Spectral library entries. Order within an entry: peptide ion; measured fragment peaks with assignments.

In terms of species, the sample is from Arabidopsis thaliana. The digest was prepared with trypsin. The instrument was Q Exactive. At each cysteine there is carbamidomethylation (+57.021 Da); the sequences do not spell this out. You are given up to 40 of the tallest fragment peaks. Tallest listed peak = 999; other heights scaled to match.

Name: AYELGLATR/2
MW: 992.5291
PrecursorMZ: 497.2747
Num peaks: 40
120.082 660
129.103 77
136.077 769 Y immonium
143.118 26 internal LG-CO
147.114 23
158.093 83 y(1)-NH3
171.113 82 internal LG
175.120 370 y(1)
186.092 36
190.098 54
197.129 86
207.114 999 a(2)
215.141 68
235.109 459 b(2)
249.125 277
259.141 25 y(2)-NH3
265.120 60 internal YE-CO
276.168 28 y(2)
277.119 128
293.114 65 internal YE
305.162 150
306.166 158
330.180 61 y(3)-NH3
347.205 161 y(3)
364.151 132 b(3)
367.236 23
406.161 28
460.289 79 y(4)
474.271 232
478.234 23
517.312 740 y(5)
587.359 156
630.397 620 y(6)
630.515 26
698.389 36
716.397 282
741.424 75 y(7)-H2O
759.279 31
759.439 742 y(7)
845.438 110
Estimated confidence: 99%